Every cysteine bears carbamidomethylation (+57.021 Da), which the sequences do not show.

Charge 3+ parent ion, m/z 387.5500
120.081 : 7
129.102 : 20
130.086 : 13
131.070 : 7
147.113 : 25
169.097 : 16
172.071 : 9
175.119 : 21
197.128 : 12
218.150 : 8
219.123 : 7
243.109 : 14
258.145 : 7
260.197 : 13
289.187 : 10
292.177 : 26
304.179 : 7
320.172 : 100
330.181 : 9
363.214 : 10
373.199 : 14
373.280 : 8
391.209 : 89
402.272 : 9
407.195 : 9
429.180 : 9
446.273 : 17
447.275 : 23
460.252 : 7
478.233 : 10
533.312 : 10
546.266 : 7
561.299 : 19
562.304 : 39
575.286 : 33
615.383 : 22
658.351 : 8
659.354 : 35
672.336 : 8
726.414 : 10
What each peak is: y1-H2O = 129.102, y1-NH3 = 130.086, y1 = 147.113, int GGQ = 243.109, y2 = 260.197, a2 = 292.177, b2 = 320.172, y3 = 373.280, b4 = 546.266, y6 = 615.383, y7-H2O = 726.414
Ranking:
1. RYPEGGQILK [high, 90%]
Modified residues: none | Chemical formula: C52H85N15O15 | Monoisotopic mass: 1159.6350 Da | Mass error: -5.8 ppm | Cleavages seen: 5 of 9 | Protein: Sacsin (SACS, Q9NZJ4) | Location: 106-115 | Organism: Homo sapiens

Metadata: The origin of the sample is Homo sapiens. Sample details: strain: HEK293T; material: cells; method: Q Exactive, data-dependent MS/MS. For digestion, trypsin was used. Fragmentation technique: HCD.